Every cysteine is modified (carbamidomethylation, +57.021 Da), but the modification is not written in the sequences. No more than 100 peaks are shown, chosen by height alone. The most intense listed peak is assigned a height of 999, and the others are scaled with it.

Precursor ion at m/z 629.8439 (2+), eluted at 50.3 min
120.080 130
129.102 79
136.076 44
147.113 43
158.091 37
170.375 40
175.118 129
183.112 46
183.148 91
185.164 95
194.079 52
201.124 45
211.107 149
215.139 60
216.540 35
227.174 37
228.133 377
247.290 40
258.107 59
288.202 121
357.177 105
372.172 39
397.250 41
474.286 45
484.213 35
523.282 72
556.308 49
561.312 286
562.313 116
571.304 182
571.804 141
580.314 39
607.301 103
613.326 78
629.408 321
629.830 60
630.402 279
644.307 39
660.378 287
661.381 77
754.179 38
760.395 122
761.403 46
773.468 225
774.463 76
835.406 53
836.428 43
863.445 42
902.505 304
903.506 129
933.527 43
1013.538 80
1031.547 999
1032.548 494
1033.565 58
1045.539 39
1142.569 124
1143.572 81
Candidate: VQEELVSWLR, probability 99%
Mods: none
Chemical formula: C57H91N15O17
Mass error: +1.2 ppm
Intensity explained: 64%
Organism: Caenorhabditis elegans
Precursor neutral mass: 1257.673 Da
Residues whose order the peaks leave open: V1-Q2, S7-W8
Peak assignments: 158.09 (y1-NH3); 175.12 (y1); 211.11 (b2-NH3); 228.13 (b2); 258.11 (internal QE); 288.20 (y2); 357.18 (b3); 372.17 (internal EEL); 561.31 (y4); 562.31 (y4 iso1); 571.30 (y9-H2O(2+)); 571.80 (y9-H2O(2+) iso1); 660.38 (y5); 661.38 (y5 iso1); 773.47 (y6); 902.51 (y7); 903.51 (y7 iso1); 1013.54 (y8-H2O); 1031.55 (y8); 1032.55 (y8 iso1); 1142.57 (y9-NH3); 1143.57 (y9-NH3 iso1)

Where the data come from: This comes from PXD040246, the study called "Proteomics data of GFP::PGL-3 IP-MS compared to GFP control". The origin of the sample is Caenorhabditis elegans. Conditions of this sample: material: embryos; treatment: heat stress (26 °C); extract: GFP-Trap immunoprecipitation. Digest: trypsin. Fragmentation: HCD; instrument: Orbitrap Exploris 480.